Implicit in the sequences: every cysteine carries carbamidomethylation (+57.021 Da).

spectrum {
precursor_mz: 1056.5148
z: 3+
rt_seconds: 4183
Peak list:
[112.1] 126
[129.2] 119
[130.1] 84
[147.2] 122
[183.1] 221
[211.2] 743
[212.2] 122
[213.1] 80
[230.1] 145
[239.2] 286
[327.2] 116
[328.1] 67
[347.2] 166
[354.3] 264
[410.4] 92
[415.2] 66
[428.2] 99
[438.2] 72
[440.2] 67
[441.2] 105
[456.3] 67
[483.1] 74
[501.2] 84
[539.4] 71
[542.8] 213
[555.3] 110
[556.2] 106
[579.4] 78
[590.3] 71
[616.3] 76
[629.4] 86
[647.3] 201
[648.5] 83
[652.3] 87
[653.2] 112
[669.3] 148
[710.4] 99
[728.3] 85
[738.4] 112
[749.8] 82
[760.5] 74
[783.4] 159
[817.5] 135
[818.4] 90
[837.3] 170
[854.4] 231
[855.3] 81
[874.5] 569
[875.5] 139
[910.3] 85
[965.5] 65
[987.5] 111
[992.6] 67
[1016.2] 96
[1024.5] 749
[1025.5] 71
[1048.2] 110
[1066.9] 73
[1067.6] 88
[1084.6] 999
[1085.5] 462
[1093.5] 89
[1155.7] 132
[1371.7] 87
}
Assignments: 147.2 = y1; 347.2 = y3; 590.3 = y5; 647.3 = y6; 760.5 = y7; 817.5 = y8; 874.5 = y9; 987.5 = y10; 1084.6 = y11; 542.8 = y11++; 1155.7 = y12; 1371.7 = y14; 239.2 = b2; 354.3 = b3; 441.2 = b4; 555.3 = b5; 669.3 = b6; 783.4 = b7; 854.4 = b8; 129.2 = y1-H2O; 1067.6 = y11-NH3; 652.3 = b6-NH3; 837.3 = b8-NH3; 965.5 = b9-NH3; 112.1 = a1; 211.2 = a2; 1093.5 = b10-NH3 or y21++; 648.5 = y6 M+1; 818.4 = y8 M+1; 855.3 = b8 M+1; 875.5 = y9 M+1; 1085.5 = y11 M+1
Likeliest peptide: [Delta:H(2)C(2)]-IVDSNNNAQQNNTQTQDTAPLGGLGNETVK
Estimated confidence: medium, 80%
Other possibilities: none

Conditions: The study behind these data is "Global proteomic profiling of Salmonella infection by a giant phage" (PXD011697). Taxonomy: Salmonella phage SPN3US. Sample conditions: material: cells; medium: M9CA medium with glucose. Proteolysis was carried out with trypsin. Spectrometer: Orbitrap Fusion Lumos. The fragment scans are low resolution (about ±0.5 m/z).